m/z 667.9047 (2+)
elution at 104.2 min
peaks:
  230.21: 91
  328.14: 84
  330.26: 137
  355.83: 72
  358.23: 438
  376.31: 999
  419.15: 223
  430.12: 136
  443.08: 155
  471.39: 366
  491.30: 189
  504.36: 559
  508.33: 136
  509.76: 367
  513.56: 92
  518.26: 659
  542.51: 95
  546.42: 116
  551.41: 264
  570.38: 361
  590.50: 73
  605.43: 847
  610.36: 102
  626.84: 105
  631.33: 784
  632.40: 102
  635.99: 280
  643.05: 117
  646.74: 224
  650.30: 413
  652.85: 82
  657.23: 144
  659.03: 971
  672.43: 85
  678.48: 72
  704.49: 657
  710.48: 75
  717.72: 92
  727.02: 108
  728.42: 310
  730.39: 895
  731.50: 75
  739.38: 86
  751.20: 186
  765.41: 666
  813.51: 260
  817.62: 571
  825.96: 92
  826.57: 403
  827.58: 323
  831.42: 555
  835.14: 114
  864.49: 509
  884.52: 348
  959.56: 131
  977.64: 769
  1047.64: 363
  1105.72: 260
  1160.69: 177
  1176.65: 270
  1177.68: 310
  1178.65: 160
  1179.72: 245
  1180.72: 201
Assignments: {"659.03": "parent-18^2", "977.64": "y9", "765.41": "y7", "864.49": "y8", "358.23": "b1", "471.39": "b2", "1047.64": "b8", "570.38": "b3", "884.52": "b7", "728.42": "b5", "491.30": "y4-17", "1160.69": "b9", "330.26": "a1", "508.33": "y4", "959.56": "y9-18", "542.51": "a3", "710.48": "b5-18", "590.50": "y5-17", "678.48": "y6"}
Putative peptide: (tmt)-QLVSAVGYLR
ID confidence: secure
Alternatives: none
Formula: C58[13C]4H104N15[15N]O16; Monoisotopic mass: 1333.7921 Da; Explained intensity: 32%; Bonds covered: 9 of 9; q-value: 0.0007; Protein: PAS domain-containing serine/threonine-protein kinase (PASK, Q96RG2); Location: 1111-1120; Taxon: Homo sapiens; Observed mass: 1333.795 Da; Residues whose order the peaks leave open: none

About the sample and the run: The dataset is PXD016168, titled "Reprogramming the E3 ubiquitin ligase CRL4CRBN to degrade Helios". The analysed material came from Homo sapiens. Recorded for this sample: run type: fraction series; strain: Jurkat; material: cells; health: T-cell acute lymphoblastic leukemia cell line; time: 4 hours; tmt channels: vehicle (DMSO) x3, ALV1 1 µM, ALV2 1 µM; fraction: 9. Peptides were generated by digestion with trypsin. Instrument and fragmentation method: Orbitrap Fusion Lumos, CID. Expect fragment mass errors of up to 0.5 m/z.